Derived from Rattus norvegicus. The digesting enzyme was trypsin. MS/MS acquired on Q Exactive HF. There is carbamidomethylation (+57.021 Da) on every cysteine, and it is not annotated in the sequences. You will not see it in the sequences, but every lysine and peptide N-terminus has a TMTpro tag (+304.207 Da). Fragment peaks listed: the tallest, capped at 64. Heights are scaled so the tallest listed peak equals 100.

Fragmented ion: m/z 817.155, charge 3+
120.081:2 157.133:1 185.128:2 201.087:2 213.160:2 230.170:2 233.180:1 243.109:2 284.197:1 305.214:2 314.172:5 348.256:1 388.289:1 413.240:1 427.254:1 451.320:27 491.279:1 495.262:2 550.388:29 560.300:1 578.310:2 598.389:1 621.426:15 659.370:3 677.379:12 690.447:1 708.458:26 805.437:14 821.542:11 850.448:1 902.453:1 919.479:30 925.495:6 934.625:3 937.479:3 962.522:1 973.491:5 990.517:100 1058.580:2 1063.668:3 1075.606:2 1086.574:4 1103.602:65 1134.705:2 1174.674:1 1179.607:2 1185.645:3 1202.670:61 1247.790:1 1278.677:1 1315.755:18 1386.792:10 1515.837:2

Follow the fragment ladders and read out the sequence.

From precursor m/z 817.155 and charge 3+, the neutral mass comes to 2448.443 Da.

y series from the C-terminal end, starting value H2O + H+ (19.018):
y1 451.320: +432.302 = K(+304.21)
y2 550.388: +99.068 = V
y3 621.426: +71.038 = A
y4 708.458: +87.032 = S
y5 821.542: +113.084 = L/I
y6 934.625: +113.083 = L/I
y7 1063.668: +129.043 = E
y8 1134.705: +71.037 = A
y9 1247.790: +113.085 = L/I
Remaining mass between the last y ion and MH+: 1201.66 = residues not identified by this step

b series | from N-terminus | start H+ (1.007):
b 491.279: +490.272 = a gap, perhaps W, or A + D, or E + G, after taking off the terminal +304.21
b 578.310: +87.031 = S
b 677.379: +99.069 = V
b 805.437: +128.058 = Q
b 919.479: +114.042 = N
b 990.517: +71.038 = A
b 1103.602: +113.085 = L/I
b 1202.670: +99.068 = V
b 1315.755: +113.085 = L/I
b 1386.792: +71.037 = A
b 1515.837: +129.045 = E

So far the sequence reads <gap 490.272>SVQNALVLAELLSAVK, with masses in place of the unread parts. Each L may be isoleucine.

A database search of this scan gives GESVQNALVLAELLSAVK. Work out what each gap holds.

490.272 Da is [+304.2071]-GE, whose residues add up to 490.271.
Peptide mass: 2448.445 Da (calculated).

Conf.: 99%
Matched peaks: {"internal-AL-28": 157.133, "internal-AL": 185.128, "internal-AE": 201.087, "internal-LV": 213.160, "internal-QN": 243.109, "internal-ALV": 284.197, "intact tag": 305.214, "internal-LAE": 314.172, "internal-VLAE": 413.240, "internal-LAEL": 427.254, "y1": 451.320, "b2": 491.279, "y2": 550.388, "b3-18": 560.300, "b3": 578.310, "y3": 621.426, "b4-18": 659.370, "b4": 677.379, "y4-18": 690.447, "y4": 708.458, "b5": 805.437, "y5": 821.542, "b6-17": 902.453, "b6": 919.479, "y6": 934.625, "a7": 962.522, "b7-17": 973.491, "b7": 990.517, "y7": 1063.668, "a8": 1075.606, "b8-17": 1086.574, "b8": 1103.602, "y8": 1134.705, "a9": 1174.674, "b9-17": 1185.645, "b9": 1202.670, "y9": 1247.790, "b10": 1315.755, "b11": 1386.792, "b12": 1515.837}